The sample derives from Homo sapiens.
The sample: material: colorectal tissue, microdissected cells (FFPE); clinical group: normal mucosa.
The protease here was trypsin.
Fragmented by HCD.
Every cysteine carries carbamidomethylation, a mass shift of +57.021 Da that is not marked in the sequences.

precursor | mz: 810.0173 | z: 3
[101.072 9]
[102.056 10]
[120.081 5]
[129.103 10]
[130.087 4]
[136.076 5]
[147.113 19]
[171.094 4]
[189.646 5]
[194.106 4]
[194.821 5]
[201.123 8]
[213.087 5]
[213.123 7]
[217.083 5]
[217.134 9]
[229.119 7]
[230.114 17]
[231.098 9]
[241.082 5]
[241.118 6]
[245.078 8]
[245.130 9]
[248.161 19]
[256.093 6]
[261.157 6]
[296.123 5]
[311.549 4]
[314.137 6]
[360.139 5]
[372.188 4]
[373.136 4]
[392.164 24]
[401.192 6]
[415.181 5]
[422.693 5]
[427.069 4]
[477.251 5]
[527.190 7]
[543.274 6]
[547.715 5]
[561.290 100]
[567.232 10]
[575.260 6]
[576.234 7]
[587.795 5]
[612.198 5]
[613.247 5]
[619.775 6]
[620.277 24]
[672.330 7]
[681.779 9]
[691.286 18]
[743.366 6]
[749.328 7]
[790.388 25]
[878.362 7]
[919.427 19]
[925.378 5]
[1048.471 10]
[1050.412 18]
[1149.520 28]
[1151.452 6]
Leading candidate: PFM[Oxidation]LDEEGDTQTEETQPSETK
Probability correct: 99%
Chemical formula: C100H154N24O44S; Theoretical neutral mass: 2427.0271 Da; Cleavages seen: 14 of 20; Protein match: Eukaryotic translation initiation factor 2 subunit 2 (EIF2S2, P20042); Residues: 22-42; Protein's organism: Homo sapiens; Observed mass: 2427.030 Da; Order not fixed by the main ion series: P1-F2, L4-D5, G8-D9, T15-Q16, P17-E19
Assignments: 147.113 [y1]; 248.161 [y2]; 561.290 [y5]; 790.388 [y7]; 919.427 [y8]; 1048.471 [y9]; 1149.520 [y10]; 575.260 [y10²⁺]; 245.130 [b2]; 392.164 [b3]; 620.277 [b5]; 749.328 [b6]; 878.362 [b7]; 1050.412 [b9]; 1151.452 [b10]; 129.103 [y1-H2O]; 130.087 [y1-NH3]; 543.274 [y5-H2O]; 672.330 [y6-NH3]; 217.134 [a2]; 201.123 [internal LD-CO]; 213.087 [internal TE-H2O]; 217.083 [internal DT]; 229.119 [internal LD]; 230.114 [internal TQ]; 231.098 [internal TE]; 245.078 [internal DE]; 296.123 [internal PSE-H2O]; 314.137 [internal PSE]; 360.139 [internal TEE]; 415.181 [internal PSET]; 101.072 [imm. Q]; 102.056 [imm. E]; 120.081 [imm. F]